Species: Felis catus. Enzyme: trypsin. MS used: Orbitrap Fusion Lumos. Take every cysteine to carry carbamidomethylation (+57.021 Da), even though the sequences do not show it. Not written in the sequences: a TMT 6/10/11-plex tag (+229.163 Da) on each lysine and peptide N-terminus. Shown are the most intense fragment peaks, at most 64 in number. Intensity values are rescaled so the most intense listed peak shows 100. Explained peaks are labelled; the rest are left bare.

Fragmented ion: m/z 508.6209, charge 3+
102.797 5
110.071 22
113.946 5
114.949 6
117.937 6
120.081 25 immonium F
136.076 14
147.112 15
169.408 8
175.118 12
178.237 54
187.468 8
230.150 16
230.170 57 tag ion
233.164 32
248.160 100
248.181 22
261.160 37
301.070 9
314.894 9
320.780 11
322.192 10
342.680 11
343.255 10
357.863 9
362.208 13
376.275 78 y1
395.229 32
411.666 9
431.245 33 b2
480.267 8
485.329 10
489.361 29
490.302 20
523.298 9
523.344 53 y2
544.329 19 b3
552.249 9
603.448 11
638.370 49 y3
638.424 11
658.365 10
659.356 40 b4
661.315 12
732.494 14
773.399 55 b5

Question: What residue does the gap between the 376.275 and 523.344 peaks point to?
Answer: Gap: 147.069 | Match: phenylalanine (F) | Residue mass: 147.068

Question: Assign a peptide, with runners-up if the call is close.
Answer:
- SNLDNIDFK: 99%

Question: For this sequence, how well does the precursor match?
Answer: The calculated m/z is 508.6205, so the error is +0.8 ppm.

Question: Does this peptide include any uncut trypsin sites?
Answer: No missed cleavages.

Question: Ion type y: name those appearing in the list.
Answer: y1, y2 and y3.